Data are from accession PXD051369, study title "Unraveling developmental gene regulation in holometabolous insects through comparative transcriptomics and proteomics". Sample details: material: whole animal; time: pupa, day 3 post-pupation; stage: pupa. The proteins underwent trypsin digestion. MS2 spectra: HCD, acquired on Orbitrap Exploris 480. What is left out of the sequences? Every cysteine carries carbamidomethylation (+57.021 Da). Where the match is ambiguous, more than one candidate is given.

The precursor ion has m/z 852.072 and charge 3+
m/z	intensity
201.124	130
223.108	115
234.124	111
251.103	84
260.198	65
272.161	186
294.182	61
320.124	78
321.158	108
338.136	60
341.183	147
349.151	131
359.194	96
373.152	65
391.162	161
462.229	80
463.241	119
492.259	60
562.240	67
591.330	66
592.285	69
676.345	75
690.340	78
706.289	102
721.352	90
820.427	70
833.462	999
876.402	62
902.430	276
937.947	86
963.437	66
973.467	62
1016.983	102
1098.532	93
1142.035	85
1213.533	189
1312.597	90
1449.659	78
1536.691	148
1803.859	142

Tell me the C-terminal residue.
Tryptophan [W].

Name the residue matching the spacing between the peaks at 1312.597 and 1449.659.
Subtraction gives 137.062, which matches the residue mass of histidine (H) (137.059).

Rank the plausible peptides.
SAISYSAAPAVSHVSYSGLSGHYGW, secure

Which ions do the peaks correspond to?
201.12 [internal IS] | 223.11 [internal SY-CO] | 251.10 [internal SY] | 272.16 [b3] | 320.12 [internal SYS-H2O] | 338.14 [internal SYS] | 341.18 [b4-H2O] | 359.19 [b4] | 492.26 [internal PAVSH] | 562.24 [y4] | 591.33 [internal PAVSHV] | 706.29 [y6] | 876.40 [y8] | 902.43 [y17^2] | 937.95 [y18^2] | 963.44 [y9] | 973.47 [y19^2] | 1016.98 [y20^2] | 1142.04 [y22^2] | 1213.53 [y11] | 1312.60 [y12] | 1449.66 [y13] | 1536.69 [y14] | 1803.86 [y17]

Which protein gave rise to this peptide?
Hard cuticular protein 2 (100302613, C6G5I5), residues 213 to 237; number of other genes with the same peptide: 1.

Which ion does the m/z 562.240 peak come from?
m/z 562.240 corresponds to y4, i.e. the last 4 residues (HYGW), charge 1+.